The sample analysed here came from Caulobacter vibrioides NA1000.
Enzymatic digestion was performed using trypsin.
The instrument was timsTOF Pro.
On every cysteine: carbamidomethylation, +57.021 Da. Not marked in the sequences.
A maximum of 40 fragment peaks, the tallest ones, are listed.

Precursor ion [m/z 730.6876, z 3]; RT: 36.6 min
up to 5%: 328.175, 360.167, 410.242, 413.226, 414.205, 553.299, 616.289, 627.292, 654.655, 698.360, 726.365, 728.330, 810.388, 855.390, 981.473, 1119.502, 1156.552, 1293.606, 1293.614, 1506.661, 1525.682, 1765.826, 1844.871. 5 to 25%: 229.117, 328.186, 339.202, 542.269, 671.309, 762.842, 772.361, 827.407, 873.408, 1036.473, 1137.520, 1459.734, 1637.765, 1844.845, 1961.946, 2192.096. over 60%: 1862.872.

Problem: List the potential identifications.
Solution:
#1 IDVPQIACGVTYTTEETHR 99%

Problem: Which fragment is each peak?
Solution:
413.23	y_3
542.27	y_4
671.31	y_5
772.36	y_6
873.41	y_7
1036.47	y_8
1137.52	y_9
1293.61	y_11
762.84	y_13^2
1637.77	y_14
1765.83	y_15
1862.87	y_16
1961.95	y_17
981.47	y_17^2
654.66	y_17^3
229.12	b_2
328.19	b_3
553.30	b_5
855.39	y_7-H2O
1119.50	y_9-H2O
1506.66	y_13-H2O
1844.87	y_16-H2O
339.20	int PQI
410.24	int PQIA
627.29	int PQIACG